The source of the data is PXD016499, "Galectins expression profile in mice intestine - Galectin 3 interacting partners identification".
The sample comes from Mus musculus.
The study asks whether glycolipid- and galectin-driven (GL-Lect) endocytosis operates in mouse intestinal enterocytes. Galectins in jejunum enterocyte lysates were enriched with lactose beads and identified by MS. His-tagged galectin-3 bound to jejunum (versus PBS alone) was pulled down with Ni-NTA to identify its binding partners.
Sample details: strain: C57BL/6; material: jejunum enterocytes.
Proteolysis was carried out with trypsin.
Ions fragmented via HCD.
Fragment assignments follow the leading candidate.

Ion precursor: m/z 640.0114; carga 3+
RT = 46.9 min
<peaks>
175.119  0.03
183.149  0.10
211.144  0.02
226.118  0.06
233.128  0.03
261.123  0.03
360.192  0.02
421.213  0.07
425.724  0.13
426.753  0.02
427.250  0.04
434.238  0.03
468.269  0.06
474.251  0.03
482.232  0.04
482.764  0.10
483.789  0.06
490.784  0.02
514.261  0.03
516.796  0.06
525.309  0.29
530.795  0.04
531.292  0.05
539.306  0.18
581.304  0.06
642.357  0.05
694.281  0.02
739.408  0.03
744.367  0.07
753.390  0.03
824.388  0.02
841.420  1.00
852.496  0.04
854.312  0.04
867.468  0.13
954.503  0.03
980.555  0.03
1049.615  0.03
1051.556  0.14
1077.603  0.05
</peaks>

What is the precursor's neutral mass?
1917.012 Da, obtained as 3 × (m/z − 1.00728).

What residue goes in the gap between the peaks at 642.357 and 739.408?
It works out to 97.051, which fits proline (P) (residue mass 97.053).

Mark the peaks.
y7+ (841.420) | b9++ (539.306) | y9+ (1051.556) | b7+ (867.468) | b7-NH3++ (425.724) | internal-PI-CO (183.149) | b8++ (482.764) | y6+ (744.367) | y7++ (421.213) | y5+ (581.304) | internal-PQ (226.118) | b9-NH3++ isotope (531.292) | b9+ (1077.603) | b5+ (642.357) | b9-NH3++ (530.795) | y4+ (482.232) | internal-PY (261.123) | a9+ (1049.615) | y1+ (175.119) | b8-NH3++ (474.251) | b4+ (514.261) | b7++ (434.238) | b6+ (739.408) | internal-PY-CO (233.128) | y8+ (954.503) | internal-PI (211.144) | internal-PYV (360.192) | y7-NH3+ (824.388)

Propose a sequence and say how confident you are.
IDREKPQPIPYVYGSR, 99%

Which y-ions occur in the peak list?
y1, y4, y5, y6, y7, y8 and y9.

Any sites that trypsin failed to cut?
n = 1; after R3.

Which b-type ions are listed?
b4, b5, b6, b7, b8 and b9.

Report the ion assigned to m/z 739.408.
m/z 739.408 is assigned as b6+, that is, the first 6 residues (IDREKP), charge 1+.